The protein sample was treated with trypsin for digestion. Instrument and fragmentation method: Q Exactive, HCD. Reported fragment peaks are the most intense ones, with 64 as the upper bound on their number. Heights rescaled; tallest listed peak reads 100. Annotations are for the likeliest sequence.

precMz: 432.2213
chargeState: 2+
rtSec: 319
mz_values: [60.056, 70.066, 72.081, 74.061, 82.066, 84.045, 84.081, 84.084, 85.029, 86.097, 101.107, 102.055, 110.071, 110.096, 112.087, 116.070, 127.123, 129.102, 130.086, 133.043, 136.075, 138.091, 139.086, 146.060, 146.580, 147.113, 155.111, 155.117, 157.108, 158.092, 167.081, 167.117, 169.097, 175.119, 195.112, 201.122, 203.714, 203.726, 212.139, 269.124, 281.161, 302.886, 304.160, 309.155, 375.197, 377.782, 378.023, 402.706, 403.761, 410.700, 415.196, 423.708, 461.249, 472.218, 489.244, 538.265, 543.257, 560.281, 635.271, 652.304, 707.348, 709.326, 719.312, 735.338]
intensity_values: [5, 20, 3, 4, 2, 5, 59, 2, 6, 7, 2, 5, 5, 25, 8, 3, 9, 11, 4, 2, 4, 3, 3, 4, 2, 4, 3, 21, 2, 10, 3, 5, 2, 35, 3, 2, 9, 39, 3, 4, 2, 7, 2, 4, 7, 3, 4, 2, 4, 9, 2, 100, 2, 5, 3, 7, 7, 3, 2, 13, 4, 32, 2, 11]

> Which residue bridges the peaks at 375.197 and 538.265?
A difference of 163.068 is observed; it matches tyrosine (Y), residue mass 163.063.

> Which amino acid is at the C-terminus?
Residue: arginine (R).

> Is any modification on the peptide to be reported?
Yes, as follows: an acetaldehyde adduct on the N-terminus.

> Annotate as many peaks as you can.
y1 +R (175.119); y2 +E (304.160); y3 +A (375.197); y4 +Y (538.265); y5 +N (652.304); y6 +G (709.326); b1 +(+26)-K (155.117); b2 +G (212.139); b4 +NY (489.244); b5 +A (560.281); y1-H2O (157.108); y1-NH3 (158.092); y5-NH3 (635.271); b2-NH3 (195.112); b3-NH3 (309.155); b4-NH3 (472.218); b5-NH3 (543.257); a1 (127.123); a4 (461.249); p-NH3++ (423.708); imm. E-H2O (84.045); imm. K-NH3 (84.081); imm. K (101.107); imm. E (102.055); imm. R-NH3 (112.087); imm. Y (136.075)

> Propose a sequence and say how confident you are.
(+26)-KGNYAER
Posterior probability: 90%

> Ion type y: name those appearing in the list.
y1, y2, y3, y4, y5 and y6.

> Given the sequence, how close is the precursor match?
The computed m/z is 432.2221; the error is therefore -1.9 ppm.

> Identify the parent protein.
Histone H2A.J (H2aj, Q8R1M2), residues 37 to 43 (shared; other genes: 3).